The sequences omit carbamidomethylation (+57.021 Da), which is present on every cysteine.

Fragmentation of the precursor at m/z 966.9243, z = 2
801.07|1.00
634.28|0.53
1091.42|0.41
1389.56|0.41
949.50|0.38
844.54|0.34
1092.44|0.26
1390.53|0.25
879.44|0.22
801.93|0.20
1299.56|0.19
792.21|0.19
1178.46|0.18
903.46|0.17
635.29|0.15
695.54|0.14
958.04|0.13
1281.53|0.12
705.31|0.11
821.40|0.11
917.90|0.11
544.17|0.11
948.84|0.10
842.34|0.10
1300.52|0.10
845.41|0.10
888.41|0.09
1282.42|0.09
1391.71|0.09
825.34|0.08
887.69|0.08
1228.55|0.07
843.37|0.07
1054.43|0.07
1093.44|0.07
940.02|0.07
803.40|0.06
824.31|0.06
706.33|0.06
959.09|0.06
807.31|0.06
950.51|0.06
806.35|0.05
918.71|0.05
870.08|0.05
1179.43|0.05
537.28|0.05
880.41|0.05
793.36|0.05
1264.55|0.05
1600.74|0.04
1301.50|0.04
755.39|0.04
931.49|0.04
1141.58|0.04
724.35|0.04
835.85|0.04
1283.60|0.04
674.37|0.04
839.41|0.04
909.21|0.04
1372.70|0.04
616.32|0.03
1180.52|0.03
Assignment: SASSPNPNSPDSSAPSSSEK (confidence 99%)
Molecular formula: C76H121N23O36
Matched intensity: 69%
Protein match: Stress-induced-phosphoprotein 1 (CGI_10011125, K1PBB1)
Location: 225-244
Species: Magallana gigas
Observed mass: 1931.834 Da
Residues the ladder does not order: S1-S3, P5-N6, P7-N8, P10-D11, S16-K20
Peaks accounted for: 537.28 [y5] | 544.17 [b6] | 616.32 [y6-H2O] | 634.28 [y6] | 635.29 [y6 isotope] | 695.54 [y14++] | 705.31 [y7] | 706.33 [y7 isotope] | 755.39 [b8] | 792.21 [y8] | 793.36 [y8 isotope] | 801.07 [y16++] | 824.31 [b9-H2O] | 825.34 [b9-NH3] | 842.34 [b9] | 844.54 [y17++] | 879.44 [y9] | 880.41 [y9 isotope] | 958.04 [prec-H2O++] | 1054.43 [b11] | 1091.42 [y11] | 1092.44 [y11 isotope] | 1178.46 [y12] | 1179.43 [y12 isotope] | 1228.55 [b13] | 1281.53 [b14-H2O] | 1282.42 [b14-H2O isotope] | 1299.56 [b14] | 1300.52 [b14 isotope] | 1389.56 [y14] | 1390.53 [y14 isotope] | 1600.74 [y16]

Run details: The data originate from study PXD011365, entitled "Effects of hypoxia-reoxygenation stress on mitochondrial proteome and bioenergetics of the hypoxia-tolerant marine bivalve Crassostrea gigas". The sample was prepared from Magallana gigas. Recorded for this sample: material: gill mitochondria; extract: phosphoprotein-enriched mitochondrial proteins. The protease here was trypsin. Fragment masses are of low resolution, good to about 0.5 m/z.